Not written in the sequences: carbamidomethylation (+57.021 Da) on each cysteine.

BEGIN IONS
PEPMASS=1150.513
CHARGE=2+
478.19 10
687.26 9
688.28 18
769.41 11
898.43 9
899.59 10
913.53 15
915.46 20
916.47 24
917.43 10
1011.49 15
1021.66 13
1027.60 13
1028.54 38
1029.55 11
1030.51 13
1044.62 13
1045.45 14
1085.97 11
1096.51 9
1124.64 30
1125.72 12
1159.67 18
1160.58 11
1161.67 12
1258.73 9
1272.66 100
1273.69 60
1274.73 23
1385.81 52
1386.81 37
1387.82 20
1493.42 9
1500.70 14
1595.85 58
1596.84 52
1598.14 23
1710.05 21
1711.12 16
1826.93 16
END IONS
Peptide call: M(+15.99)DNVDNPIIIDQFYCDSPK
Match confidence: 0.90
Mods: oxidation on M1 | Elemental formula: C99H150N24O35S2 | Intensity explained: 77% | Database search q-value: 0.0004 | Precursor neutral mass: 2299.011 Da | Order not shown by the fragments: M1-D5, P7-I8, Y14-K19
Peaks accounted for: y6 at 769.41, y7 at 916.47, y8 at 1044.62, y9 at 1159.67, y10 at 1272.66, y11 at 1385.81, y13 at 1595.85, y14 at 1710.05, b8 at 915.46, b9 at 1028.54, y8-17 at 1027.60, b6-18 at 687.26, b6-17 at 688.28, b9-17 at 1011.49, b10-17 at 1124.64, a15 at 1826.93, b8-17 or y7-18 at 898.43, y7 13C at 917.43, b9 13C at 1029.55, b10-17 13C at 1125.72, y9 13C at 1160.58, y10 13C at 1273.69, y11 13C at 1386.81, y13 13C at 1596.84, y14 13C at 1711.12

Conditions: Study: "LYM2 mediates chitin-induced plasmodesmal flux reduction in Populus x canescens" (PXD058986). This one is from Populus tremula x Populus alba. Conditions of this sample: strain: INRA 717-1B4; material: leaf; extract: chitin bead affinity pull-down, SDS-PAGE gel slice in-gel tryptic digest. The enzyme used for digestion was trypsin. Data were collected on LTQ Orbitrap Velos. Fragment tolerance: 0.5 m/z.